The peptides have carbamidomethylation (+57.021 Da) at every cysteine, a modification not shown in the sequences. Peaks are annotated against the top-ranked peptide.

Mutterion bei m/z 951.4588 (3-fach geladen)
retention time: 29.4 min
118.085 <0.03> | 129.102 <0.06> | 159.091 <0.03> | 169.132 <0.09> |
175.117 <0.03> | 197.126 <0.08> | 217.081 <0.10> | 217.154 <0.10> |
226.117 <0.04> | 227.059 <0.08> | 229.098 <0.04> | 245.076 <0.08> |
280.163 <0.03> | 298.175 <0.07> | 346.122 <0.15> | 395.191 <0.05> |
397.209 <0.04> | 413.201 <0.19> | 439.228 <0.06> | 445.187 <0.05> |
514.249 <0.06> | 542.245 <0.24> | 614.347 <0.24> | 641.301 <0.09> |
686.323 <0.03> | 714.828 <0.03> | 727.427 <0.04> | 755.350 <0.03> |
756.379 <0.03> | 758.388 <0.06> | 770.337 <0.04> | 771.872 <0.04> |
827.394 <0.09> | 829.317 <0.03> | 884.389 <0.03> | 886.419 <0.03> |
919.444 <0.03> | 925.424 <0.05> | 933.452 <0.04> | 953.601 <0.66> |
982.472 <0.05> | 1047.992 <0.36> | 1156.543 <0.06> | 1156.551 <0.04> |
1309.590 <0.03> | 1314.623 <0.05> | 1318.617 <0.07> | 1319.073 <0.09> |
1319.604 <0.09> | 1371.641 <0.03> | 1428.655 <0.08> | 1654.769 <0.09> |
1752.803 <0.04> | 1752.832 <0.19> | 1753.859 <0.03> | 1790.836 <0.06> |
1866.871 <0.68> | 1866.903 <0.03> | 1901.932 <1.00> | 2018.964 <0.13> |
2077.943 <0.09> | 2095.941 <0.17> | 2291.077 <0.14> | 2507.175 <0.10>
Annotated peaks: y1 118.09; b2^2 129.10; y2 217.15; int. PVT-H2O 280.16; int. PVT 298.18; int. TDE 346.12; int. PVTD 413.20; int. PQVN 439.23; int. PVTDE 542.25; b14^2 686.32; b15^2 714.83; b7 756.38; y7 758.39; b17^2 827.39; b19-NH3^2 925.42; b20^2 982.47; b21^2 1047.99; b11 1156.55; b26-H2O^2 1309.59; b13 1314.62; b26^2 1318.62; b14 1371.64; b15 1428.66; b18 1752.83; b19 1866.87; b21-NH3 2077.94; b23 2291.08; b25 2507.18
Possible sequences: {"KKPSEGEEEAASAGGPQVNPMPVTDEVV": 0.99}
Mass error: +0.0 ppm | Matched intensity: 45% | Backbone bonds with an ion: 15 of 27 | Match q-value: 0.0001 | From protein: Cytochrome b-245 light chain (Cyba, Q61462) | Taxon: Mus musculus | Residues the ladder does not order: P3-E7, E8-A11, S12-A13, P16-Q17, P22-V23, T24-D25

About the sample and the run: The sample was obtained from Mus musculus. FFPE tissue deparaffinized with xylene, lysed in SDS, FASP digestion with trypsin; C18 nanoLC 60 min gradient; Orbitrap Exploris 480, DDA, HCD. The proteins were cleaved with trypsin. The experiment used Orbitrap Exploris 480 as its mass spectrometer.